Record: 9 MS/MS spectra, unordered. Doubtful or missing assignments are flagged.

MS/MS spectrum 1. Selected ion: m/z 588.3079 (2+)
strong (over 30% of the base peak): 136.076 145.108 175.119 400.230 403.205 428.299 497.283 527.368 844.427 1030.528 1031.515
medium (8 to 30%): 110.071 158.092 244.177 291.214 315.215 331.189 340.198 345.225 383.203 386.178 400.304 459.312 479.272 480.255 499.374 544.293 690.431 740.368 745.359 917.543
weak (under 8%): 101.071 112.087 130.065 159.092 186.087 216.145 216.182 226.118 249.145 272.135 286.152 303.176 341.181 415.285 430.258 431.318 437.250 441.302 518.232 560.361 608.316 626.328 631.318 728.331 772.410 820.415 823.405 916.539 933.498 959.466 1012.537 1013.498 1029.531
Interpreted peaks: y1 (175.12); y3 (403.21); y4 (518.23); y5 (631.32); y6 (745.36); y7 (844.43); b1 (331.19); b2 (430.26); b5 (772.41); y1-NH3 (158.09); y2-NH3 (272.14); y3-NH3 (386.18); y6-NH3 (728.33); imm(R-NH3) (112.09); imm(W) (159.09); cleaved tag (145.11)
Best match: [iTRAQ4plex]-WVNLDNNR picked at isotope +1
Est. probability: 99%
Calculated monoisotopic mass: 1173.6013 Da
Matched intensity: 26%
Bonds covered: 6 of 7
Source protein: Prolargin (Prelp, Q9JK53)
Taxon: Mus musculus

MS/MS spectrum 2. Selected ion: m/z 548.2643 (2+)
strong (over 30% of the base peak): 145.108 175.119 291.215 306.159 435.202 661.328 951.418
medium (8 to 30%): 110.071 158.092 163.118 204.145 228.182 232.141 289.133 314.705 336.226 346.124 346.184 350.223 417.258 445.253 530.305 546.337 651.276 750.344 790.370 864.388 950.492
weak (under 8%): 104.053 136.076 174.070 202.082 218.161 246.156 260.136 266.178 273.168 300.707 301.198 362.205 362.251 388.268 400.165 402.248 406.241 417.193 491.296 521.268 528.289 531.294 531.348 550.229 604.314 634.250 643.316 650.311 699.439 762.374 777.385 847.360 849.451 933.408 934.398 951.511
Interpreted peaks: y1 (175.12); y2 (306.16); y3 (435.20); y4 (550.23); y5 (651.28); y6 (750.34); y7 (864.39); b1 (232.14); b2 (346.18); b3 (445.25); b5 (661.33); b6 (790.37); y1-NH3 (158.09); y2-NH3 (289.13); y3-H2O (417.19); y5-NH3 (634.25); y7-NH3 (847.36); b4-H2O (528.29); b5-H2O (643.32); a1 (204.15); a3 (417.26); a6 (762.37); int TDE (346.12); imm(M) (104.05); cleaved tag (145.11)
Best match: [iTRAQ4plex]-SNVTDEMR
Est. probability: 99%
Calculated monoisotopic mass: 1094.5148 Da
Matched intensity: 54%
Bonds covered: 7 of 7
Peptide ends: one end was not made by the enzyme

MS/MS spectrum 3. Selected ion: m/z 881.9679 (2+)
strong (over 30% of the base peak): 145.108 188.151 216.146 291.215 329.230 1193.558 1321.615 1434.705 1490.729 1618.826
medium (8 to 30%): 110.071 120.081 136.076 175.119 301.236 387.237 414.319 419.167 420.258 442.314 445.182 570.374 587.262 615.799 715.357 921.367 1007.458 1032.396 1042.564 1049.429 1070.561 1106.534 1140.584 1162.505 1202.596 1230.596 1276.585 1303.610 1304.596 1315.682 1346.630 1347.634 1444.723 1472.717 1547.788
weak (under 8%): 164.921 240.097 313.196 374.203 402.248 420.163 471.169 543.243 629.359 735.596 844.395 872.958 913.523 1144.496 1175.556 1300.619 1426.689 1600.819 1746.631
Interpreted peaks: y1 (291.22); y2 (420.26); y5 (844.40); y6 (1007.46); y7 (1106.53); y8 (1193.56); y9 (1321.62); y10 (1434.71); y11 (1547.79); b1 (216.15); b2 (329.23); b3 (442.31); b4 (570.37); b8 (1070.56); b9 (1230.60); b11 (1472.72); y2-H2O (402.25); y8-H2O (1175.56); y9-H2O (1303.61); y9-NH3 (1304.60); a1 (188.15); a2 (301.24); a3 (414.32); a8 (1042.56); a9 (1202.60); a11 (1444.72); precursor-H2O^2 (872.96); imm(Y) (136.08); cleaved tag (145.11)
Best match: [iTRAQ4plex]-AILQSVYEC[Carbamidomethyl]IEK[iTRAQ4plex], carrying a sodium ion in place of a proton (+21.982 Da) at an undetermined site
Est. probability: 90%
Source protein: glycerol kinase (Gykl1, Q8C635)
Taxon: Mus musculus

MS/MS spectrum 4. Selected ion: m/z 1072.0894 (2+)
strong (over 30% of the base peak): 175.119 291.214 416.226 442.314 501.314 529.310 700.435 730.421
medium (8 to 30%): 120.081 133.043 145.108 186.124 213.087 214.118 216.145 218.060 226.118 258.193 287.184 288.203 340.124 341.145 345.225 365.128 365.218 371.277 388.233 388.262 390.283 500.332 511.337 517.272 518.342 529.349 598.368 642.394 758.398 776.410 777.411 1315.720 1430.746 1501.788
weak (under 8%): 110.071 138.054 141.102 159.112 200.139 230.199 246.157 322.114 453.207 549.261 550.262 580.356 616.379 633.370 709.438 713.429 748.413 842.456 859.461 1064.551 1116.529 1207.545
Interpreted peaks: y1 (175.12); y2 (288.20); y6 (700.44); y13 (1315.72); y14 (1430.75); y15 (1501.79); b1 (216.15); b2 (287.18); b3 (416.23); b4 (529.31); b5 (642.39); b6 (713.43); a3 (388.23); a4 (501.31); cleaved tag (145.11)
Best match: [iTRAQ4plex]-AAELIAN[Deamidated]SLATAGDGLIELR
Est. probability: 90%
Calculated monoisotopic mass: 2142.1654 Da
Matched intensity: 42%
Bonds covered: 10 of 19

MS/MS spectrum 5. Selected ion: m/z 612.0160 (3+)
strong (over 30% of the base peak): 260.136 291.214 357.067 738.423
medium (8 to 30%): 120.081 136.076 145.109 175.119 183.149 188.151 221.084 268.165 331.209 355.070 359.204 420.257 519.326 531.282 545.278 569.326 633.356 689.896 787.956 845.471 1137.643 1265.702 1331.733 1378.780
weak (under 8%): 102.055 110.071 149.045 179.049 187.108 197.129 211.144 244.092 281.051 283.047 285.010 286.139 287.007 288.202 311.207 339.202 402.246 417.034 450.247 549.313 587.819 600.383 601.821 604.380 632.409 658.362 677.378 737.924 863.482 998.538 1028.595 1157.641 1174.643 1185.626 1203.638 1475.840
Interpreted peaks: no ion series assigned
Best match: none found

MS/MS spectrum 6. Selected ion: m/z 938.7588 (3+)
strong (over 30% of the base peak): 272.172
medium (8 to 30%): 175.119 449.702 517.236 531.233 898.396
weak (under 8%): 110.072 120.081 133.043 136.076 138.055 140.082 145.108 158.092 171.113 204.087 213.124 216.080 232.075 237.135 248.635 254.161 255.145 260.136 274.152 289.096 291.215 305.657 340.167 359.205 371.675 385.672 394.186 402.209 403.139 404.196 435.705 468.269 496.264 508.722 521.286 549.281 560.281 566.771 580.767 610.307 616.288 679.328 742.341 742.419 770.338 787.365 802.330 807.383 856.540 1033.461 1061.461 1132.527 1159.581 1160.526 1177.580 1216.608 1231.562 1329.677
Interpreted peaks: y1 (175.12); y2 (272.17); y11 (1177.58); b1 (260.14); b2 (359.21); b3 (496.26); b3^2 (248.64); b4 (610.31); b4^2 (305.66); b5 (770.34); b5^2 (385.67); b6 (898.40); b6^2 (449.70); b7 (1061.46); b7^2 (531.23); b8 (1160.53); b8^2 (580.77); b9 (1231.56); b9^2 (616.29); y1-NH3 (158.09); y2-H2O (254.16); y2-NH3 (255.15); y11-H2O (1159.58); a3 (468.27); a5 (742.34); a7 (1033.46); a8 (1132.53); int VA (171.11); int AC[Carbamidomethyl] (232.08); int VH (237.14); int C[Carbamidomethyl]Q (289.10); int NC[Carbamidomethyl]Q (403.14); imm(H) (110.07); imm(F) (120.08); imm(C(cam)) (133.04); imm(Y) (136.08); cleaved tag (145.11)
Best match: [iTRAQ4plex]-DVHNC[Carbamidomethyl]QYVAC[Carbamidomethyl]MNPTSGSFTIDPR picked at isotope +1
Est. probability: 98%
Calculated monoisotopic mass: 2812.2489 Da
Matched intensity: 77%
Bonds covered: 12 of 22
Source protein: Dynein axonemal heavy chain 17 (Dnah17, Q69Z23)
Taxon: Mus musculus

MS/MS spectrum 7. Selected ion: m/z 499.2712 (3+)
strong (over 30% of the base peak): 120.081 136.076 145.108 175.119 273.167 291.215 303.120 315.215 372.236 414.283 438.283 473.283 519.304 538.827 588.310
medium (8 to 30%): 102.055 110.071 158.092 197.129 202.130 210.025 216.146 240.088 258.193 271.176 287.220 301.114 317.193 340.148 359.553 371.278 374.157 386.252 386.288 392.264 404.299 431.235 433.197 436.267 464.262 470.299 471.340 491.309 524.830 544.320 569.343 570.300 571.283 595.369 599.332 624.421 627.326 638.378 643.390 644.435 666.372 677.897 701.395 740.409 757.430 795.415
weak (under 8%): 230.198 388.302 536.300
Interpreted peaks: y1 (175.12); y4 (473.28); y5 (588.31); y6 (701.40); b1 (273.17); b2 (372.24); b3 (519.30); b4 (666.37); b5 (795.42); y1-NH3 (158.09); y2-NH3 (271.18); y5-NH3 (571.28); a3 (491.31); a4 (638.38); int N[Deamidated]GQ (301.11); imm(E) (102.06); imm(F) (120.08); cleaved tag (145.11)
Best match: [iTRAQ4plex]-QVFFELN[Deamidated]GQLR
Est. probability: 99%
Calculated monoisotopic mass: 1494.7953 Da
Matched intensity: 41%
Bonds covered: 8 of 10

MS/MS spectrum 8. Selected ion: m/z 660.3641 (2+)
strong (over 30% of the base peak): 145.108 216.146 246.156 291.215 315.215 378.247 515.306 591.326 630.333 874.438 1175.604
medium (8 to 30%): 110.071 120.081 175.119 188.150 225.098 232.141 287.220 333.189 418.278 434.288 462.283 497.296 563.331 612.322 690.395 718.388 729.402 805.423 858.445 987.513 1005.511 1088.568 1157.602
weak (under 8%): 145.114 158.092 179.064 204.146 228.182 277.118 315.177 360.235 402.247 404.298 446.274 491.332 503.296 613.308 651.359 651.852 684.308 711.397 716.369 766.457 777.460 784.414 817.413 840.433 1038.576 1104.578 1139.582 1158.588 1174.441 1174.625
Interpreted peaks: y1 (291.22); y2 (378.25); y3 (515.31); y4 (630.33); y5 (729.40); y6 (858.45); y7 (1005.51); y8 (1104.58); b1 (216.15); b2 (315.22); b3 (462.28); b4 (591.33); b5 (690.40); b6 (805.42); y2-H2O (360.24); y3-H2O (497.30); y4-H2O (612.32); y4-NH3 (613.31); y5-H2O (711.40); y6-H2O (840.43); a1 (188.15); a2 (287.22); a3 (434.29); a4 (563.33); precursor-H2O^2 (651.36); precursor-NH3^2 (651.85); int HS (225.10); int FE (277.12); imm(H) (110.07); imm(F) (120.08); cleaved tag (145.11)
Best match: [iTRAQ4plex]-AVFEVN[Deamidated]HSK[iTRAQ4plex]
Est. probability: 99%
Calculated monoisotopic mass: 1318.7125 Da
Matched intensity: 66%
Bonds covered: 8 of 8

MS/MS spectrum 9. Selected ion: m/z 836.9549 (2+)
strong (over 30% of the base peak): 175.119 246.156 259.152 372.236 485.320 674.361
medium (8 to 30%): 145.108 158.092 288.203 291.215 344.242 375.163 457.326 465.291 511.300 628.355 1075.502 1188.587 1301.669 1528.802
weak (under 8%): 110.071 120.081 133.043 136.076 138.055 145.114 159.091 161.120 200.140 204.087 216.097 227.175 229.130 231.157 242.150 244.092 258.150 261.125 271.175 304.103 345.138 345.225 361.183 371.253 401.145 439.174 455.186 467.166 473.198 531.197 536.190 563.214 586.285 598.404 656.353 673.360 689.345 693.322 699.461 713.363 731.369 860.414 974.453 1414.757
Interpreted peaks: y1 (175.12); y2 (246.16); y3 (361.18); y6 (731.37); y7 (860.41); y8 (974.45); y9 (1075.50); y10 (1188.59); y11 (1301.67); y12 (1414.76); b1 (259.15); b2 (372.24); b3 (485.32); b4 (598.40); y1-NH3 (158.09); y2-NH3 (229.13); y4-NH3 (473.20); y5-NH3 (586.29); y6-H2O (713.36); a1 (231.16); a2 (344.24); a3 (457.33); int TN (216.10); int IL (227.18); int QL (242.15); int NE (244.09); int TNE (345.14); cleaved tag (145.11)
Best match: [iTRAQ4plex]-NILLTNEQLEN[Deamidated]AR
Est. probability: 99%
Calculated monoisotopic mass: 1671.8913 Da
Matched intensity: 59%
Bonds covered: 10 of 12
Source protein: Sideroflexin-1 (Sfxn1, Q99JR1)
Taxon: Mus musculus

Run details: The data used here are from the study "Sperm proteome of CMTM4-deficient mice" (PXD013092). The biological source of the sample is Mus musculus. Sample details: material: sperm; itraq mix: Cmtm4 knockout and wild type. Enzyme used for proteolysis: trypsin. Instrument | Q Exactive.